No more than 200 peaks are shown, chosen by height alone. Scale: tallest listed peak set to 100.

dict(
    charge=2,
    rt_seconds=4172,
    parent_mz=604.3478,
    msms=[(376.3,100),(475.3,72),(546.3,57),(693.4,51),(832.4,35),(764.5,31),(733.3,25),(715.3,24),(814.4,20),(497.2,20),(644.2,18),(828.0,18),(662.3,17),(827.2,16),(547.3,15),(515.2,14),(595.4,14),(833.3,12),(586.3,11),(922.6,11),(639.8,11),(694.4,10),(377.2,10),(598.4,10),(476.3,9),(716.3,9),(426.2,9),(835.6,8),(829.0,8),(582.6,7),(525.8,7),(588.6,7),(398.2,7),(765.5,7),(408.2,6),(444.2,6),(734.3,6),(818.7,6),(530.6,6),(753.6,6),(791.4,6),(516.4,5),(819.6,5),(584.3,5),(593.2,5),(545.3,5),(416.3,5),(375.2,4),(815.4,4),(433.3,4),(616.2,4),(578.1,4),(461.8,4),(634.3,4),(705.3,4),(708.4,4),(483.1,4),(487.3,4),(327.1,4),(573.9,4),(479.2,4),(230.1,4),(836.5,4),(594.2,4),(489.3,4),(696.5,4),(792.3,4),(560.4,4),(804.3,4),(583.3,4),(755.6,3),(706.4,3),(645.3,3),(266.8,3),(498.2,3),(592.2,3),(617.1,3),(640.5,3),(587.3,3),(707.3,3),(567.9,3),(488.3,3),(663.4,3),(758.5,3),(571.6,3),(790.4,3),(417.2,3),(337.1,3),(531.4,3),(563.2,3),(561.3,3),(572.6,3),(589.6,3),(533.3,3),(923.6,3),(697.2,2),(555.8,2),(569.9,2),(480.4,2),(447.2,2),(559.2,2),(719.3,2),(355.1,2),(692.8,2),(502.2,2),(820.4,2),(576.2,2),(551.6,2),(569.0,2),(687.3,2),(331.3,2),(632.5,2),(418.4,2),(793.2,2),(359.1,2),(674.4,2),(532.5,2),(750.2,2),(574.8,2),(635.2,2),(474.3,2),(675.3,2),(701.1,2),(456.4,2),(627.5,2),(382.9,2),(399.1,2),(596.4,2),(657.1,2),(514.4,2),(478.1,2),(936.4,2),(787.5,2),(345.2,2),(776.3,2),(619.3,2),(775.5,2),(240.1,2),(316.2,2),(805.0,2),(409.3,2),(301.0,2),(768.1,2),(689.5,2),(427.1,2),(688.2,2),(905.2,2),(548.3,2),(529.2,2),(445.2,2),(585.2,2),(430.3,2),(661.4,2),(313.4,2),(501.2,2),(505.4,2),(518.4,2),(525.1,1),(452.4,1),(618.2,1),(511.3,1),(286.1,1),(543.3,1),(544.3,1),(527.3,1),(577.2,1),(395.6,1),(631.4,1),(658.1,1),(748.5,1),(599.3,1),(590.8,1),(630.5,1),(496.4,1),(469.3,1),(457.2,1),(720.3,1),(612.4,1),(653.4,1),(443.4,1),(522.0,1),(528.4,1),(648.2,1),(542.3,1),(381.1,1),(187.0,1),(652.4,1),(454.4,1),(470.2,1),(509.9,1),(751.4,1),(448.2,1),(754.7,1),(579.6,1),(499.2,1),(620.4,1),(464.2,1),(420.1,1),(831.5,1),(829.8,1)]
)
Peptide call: EGVSAAFAVK(+229.16) (0.99)
Calculated mass: 1206.6811 Da
Mass error: -0.1 ppm
Matched intensity: 58%
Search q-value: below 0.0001
Species: Homo sapiens
Neutral mass: 1206.681 Da
Order not shown by the fragments: E1-V3
Assignments: y1 376.3, y2 475.3, y3 546.3, y4 693.4, b9 832.4, y5 764.5, b8 733.3, b8-H2O 715.3, b9-H2O 814.4, b6-H2O 497.2, b7-H2O 644.2, b7 662.3, y3 13C 547.3, b6 515.2, precursor-H2O²⁺ 595.4, b9 13C 833.3, y7 922.6, y4 13C 694.4, y1 13C 377.2, y2 13C 476.3, b8-H2O 13C 716.3, b5-H2O 426.2, y6 835.6, y5 13C 765.5, b5 444.2, b8 13C 734.3, b6 13C 516.4, b9-H2O 13C 815.4, y6 13C 836.5, b7-H2O 13C 645.3, b6-H2O 13C 498.2, b7 13C 663.4, y7 13C 923.6, b4-H2O 355.1, b5-H2O 13C 427.1, b5 13C 445.2

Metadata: Organism(s): Homo sapiens. Live SH-SY5Y cells treated with probe (5 µM) ± competitor (25 µM) 30 min; lysis, CuAAC click to biotin-azide, MeOH/CHCl3 precipitation, reduction/alkylation, streptavidin enrichment, on-bead trypsin digestion, TMT labelling, fractionation; Orbitrap Fusion Lumos. Recorded for this sample: strain: SH-SY5Y; material: cell lysate; extract: streptavidin enrichment of probe-labelled proteins. The digest was prepared with trypsin. The instrument was Orbitrap Fusion Lumos, and the fragmentation method was CID. MS2 resolution: low (0.5 m/z tolerance).